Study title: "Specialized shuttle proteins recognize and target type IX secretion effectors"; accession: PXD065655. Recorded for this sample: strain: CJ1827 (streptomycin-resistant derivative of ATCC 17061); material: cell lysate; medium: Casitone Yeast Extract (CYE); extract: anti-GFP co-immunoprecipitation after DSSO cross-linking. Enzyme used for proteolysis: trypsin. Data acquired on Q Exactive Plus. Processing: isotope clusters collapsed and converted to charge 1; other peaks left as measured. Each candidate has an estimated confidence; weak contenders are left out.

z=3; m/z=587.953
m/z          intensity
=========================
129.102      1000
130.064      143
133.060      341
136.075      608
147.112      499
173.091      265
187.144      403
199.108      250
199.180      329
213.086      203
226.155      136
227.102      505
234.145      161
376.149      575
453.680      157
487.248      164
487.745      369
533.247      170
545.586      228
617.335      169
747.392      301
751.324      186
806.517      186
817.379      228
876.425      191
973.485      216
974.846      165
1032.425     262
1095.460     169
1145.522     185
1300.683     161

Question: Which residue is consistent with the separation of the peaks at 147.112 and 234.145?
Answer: The observed gap, 87.033, agrees with the residue mass of serine (S), 87.032.

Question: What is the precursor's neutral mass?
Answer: Neutral mass = 3 × (m/z − 1.00728) = 1760.837 Da.

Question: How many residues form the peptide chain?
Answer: A total of 15 residues.

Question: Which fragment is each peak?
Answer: 147.11 is y1, 234.15 is y2, 751.32 is y6, 1145.52 is y10, 817.38 is y14(2+), 226.16 is b2, 617.34 is b5, 129.10 is y1-18, 376.15 is int. PDY, 136.08 is imm. Y

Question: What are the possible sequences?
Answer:
1. KPDYIISGHDDWTSK: very high

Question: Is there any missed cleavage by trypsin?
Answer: Missed cleavages: none.